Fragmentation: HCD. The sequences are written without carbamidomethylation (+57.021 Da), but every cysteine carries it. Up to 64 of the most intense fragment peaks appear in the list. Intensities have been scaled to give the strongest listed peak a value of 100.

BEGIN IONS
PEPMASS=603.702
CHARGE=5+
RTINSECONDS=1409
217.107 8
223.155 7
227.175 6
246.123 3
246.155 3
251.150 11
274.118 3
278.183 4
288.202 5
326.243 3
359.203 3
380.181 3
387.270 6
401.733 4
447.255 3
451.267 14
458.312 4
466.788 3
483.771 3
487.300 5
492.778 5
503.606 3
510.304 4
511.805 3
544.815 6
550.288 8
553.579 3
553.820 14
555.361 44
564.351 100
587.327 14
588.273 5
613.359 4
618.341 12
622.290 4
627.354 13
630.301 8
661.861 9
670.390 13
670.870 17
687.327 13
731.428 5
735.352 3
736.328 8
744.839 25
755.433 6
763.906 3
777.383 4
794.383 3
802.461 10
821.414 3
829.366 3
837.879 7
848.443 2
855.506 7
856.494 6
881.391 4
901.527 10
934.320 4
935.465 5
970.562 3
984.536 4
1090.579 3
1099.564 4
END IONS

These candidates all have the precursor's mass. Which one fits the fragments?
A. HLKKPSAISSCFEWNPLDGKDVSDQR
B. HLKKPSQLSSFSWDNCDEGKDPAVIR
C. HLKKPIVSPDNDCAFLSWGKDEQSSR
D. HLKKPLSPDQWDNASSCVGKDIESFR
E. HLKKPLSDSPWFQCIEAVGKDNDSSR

Result: B, HLKKPSQLSSFSWDNCDEGKDPAVIR. Matched fragment ions of the b and y series: 1 for A, 24 for B, 1 for C, 1 for D and 1 for E.

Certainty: 0.99
Peak labels: a_2 223.155, internal SW-CO 246.123, b_2 251.150, internal SW 274.118, y_5++ 278.183, y_2 288.202, y_3 387.270, b_7-NH3++ 401.733, y_4 458.312, b_8++ 466.788, y_9-H2O++ 483.771, y_9++ 492.778, b_9++ 510.304, b_10-H2O++ 544.815, y_10++ 550.288, b_10++ 553.820, y_5 555.361, b_11-H2O++ 618.341, b_11++ 627.354, y_11++ 630.301, b_12-H2O++ 661.861, y_6 670.390, b_12++ 670.870, y_12++ 687.327, y_13-NH3++ 736.328, y_13++ 744.839, b_13++ 763.906, b_7-NH3 802.461, b_14++ 821.414, y_14-NH3++ 829.366, y_14++ 837.879, y_8 855.506, y_15++ 881.391, y_9 984.536, y_10 1099.564